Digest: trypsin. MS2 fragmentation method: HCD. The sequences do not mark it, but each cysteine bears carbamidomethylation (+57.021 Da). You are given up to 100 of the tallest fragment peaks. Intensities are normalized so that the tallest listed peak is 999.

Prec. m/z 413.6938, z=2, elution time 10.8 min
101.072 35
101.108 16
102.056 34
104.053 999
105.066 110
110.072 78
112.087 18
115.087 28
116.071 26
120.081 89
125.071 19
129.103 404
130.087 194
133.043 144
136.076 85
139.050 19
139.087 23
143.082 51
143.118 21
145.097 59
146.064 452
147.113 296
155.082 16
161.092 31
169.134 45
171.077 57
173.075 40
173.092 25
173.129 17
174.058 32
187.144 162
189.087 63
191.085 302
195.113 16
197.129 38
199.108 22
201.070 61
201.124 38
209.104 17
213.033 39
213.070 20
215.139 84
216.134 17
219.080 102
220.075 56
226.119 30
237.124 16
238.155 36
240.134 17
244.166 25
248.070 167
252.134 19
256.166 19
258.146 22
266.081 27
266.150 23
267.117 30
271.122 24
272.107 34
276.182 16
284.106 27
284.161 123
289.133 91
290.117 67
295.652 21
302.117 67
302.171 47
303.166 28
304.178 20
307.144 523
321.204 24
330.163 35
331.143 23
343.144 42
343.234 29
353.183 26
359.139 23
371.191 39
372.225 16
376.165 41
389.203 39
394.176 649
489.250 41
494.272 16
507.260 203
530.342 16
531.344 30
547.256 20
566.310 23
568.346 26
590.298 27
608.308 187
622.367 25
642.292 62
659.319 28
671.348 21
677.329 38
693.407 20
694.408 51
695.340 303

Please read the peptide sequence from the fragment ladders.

The precursor ion at m/z 413.6938 carries charge 2+, so its neutral mass is 825.373 Da.

y ladder, starting at 19.018 for water plus a proton, read from the C-terminus:
y1 147.113: +128.095 = K
y2 307.144: +160.031 = C(+57.02)
y3 394.176: +87.032 = S
y4 507.260: +113.084 = L/I
y5 608.308: +101.048 = T
y6 695.340: +87.032 = S
How far from the last y ion to MH+? 131.04 = M

MSTLSCK matches; calculated mass 825.372 Da. The masses do not tell L from I, so that choice is not read from the ladders.

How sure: high
Labelled peaks: {"Imm-K": 101.11, "Imm-M": 104.05, "y1-H2O+": 129.10, "y1-NH3+": 130.09, "Imm-C(cam)": 133.04, "y1+": 147.11, "internal-ST-CO": 161.09, "internal-ST-H2O": 171.08, "internal-LS-CO": 173.13, "internal-TL-CO": 187.14, "internal-ST": 189.09, "a2+": 191.09, "internal-TL-H2O": 197.13, "b2-H2O+": 201.07, "internal-LS": 201.12, "internal-TL": 215.14, "b2+": 219.08, "internal-SC-CO": 220.08, "internal-SC": 248.07, "internal-STL-H2O": 284.16, "y2-H2O+": 289.13, "y2-NH3+": 290.12, "y5-H2O++": 295.65, "b3-H2O+": 302.12, "internal-STL": 302.17, "y2+": 307.14, "y3-H2O+": 376.17, "internal-STLS": 389.20, "y3+": 394.18, "y4-H2O+": 489.25, "y4+": 507.26, "y5-H2O+": 590.30, "y5+": 608.31, "y6-H2O+": 677.33, "y6+": 695.34}